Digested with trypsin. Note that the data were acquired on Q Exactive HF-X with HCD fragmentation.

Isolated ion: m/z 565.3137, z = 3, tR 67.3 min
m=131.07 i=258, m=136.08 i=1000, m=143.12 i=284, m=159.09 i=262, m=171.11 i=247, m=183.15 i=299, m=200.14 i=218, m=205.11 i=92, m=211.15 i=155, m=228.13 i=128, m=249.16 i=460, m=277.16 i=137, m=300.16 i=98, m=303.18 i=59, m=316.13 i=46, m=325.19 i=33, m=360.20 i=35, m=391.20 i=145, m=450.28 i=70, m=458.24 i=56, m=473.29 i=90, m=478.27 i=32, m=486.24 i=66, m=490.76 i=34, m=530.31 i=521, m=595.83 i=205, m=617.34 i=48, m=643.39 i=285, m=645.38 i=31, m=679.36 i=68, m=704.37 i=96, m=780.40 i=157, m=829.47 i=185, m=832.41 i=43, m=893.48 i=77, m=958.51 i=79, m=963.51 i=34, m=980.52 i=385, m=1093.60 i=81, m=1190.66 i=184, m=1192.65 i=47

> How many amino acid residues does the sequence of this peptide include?
Number of residues: 14.

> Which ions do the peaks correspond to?
136.08 [Y immonium], 249.16 [a_2+], 980.52 [y_8+], 183.15 [int(LP-CO)], 200.14 [int(LN-CO)], 595.83 [y_10++], 1190.66 [y_10+], 780.40 [y_6+], 211.15 [int(LP)], 391.20 [b_3+], 277.16 [b_2+], 228.13 [int(LN)], 1093.60 [y_9+], 893.48 [y_7+], 450.28 [y_3+], 679.36 [y_5+], 490.76 [y_8++], 963.51 [y_8-NH3+], 325.19 [int(NLP)]

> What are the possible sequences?
YLNLPISITNDKFR
Match confidence: 0.99
Lower-ranked matches: none

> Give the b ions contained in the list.
b2 and b3.

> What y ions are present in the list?
y3, y5, y6, y7, y8, y9 and y10.

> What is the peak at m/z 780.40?
The peak at m/z 780.40 comes from y_6+, that is, the last 6 residues (TNDKFR), charge 1+.